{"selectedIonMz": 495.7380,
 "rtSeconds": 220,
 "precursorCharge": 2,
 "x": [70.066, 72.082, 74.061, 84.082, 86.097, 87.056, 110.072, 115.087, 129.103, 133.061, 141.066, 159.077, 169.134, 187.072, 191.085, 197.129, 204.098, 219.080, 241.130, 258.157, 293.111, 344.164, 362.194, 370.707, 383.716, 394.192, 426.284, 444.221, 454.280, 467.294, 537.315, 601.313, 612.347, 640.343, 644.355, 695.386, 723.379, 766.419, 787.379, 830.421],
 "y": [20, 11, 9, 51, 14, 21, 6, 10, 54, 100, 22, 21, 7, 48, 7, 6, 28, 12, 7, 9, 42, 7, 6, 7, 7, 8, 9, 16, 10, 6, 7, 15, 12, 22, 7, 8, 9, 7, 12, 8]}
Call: ADTRPVM(ox)AN
Est. probability: 0.99
Theoretical neutral mass: 989.4600 Da | Mass error: +1.4 ppm | Backbone bonds with an ion: 5 of 8 | Measured neutral mass: 989.461 Da | Order not shown by the fragments: A1-D2, T3-R4, P5-V6
Matched peaks:
  70.066 Imm-P
  72.082 Imm-V
  74.061 Imm-T
  87.056 Imm-N
  133.061 y1
  159.077 a2
  169.134 internal PV-CO
  187.072 b2
  191.085 internal M(ox)A-CO
  197.129 internal PV
  204.098 y2
  219.080 internal M(ox)A
  258.157 internal TR
  344.164 internal PVM(ox)
  394.192 b7^2+
  444.221 b4
  454.280 internal TRPV
  612.347 a6
  640.343 b6
  723.379 b7-CH4SO
  787.379 b7

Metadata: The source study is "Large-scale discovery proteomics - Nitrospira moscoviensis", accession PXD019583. Taxon: Nitrospira moscoviensis. The sample: strain: M-1; genome: NZ_CP011801.1; material: cells; medium: NOB mineral salts medium with nitrite; setting: membrane bioreactor, steady state; extract: membrane protein fraction (DDM solubilised). For digestion, chymotrypsin was used. Acquisition was done on Q Exactive.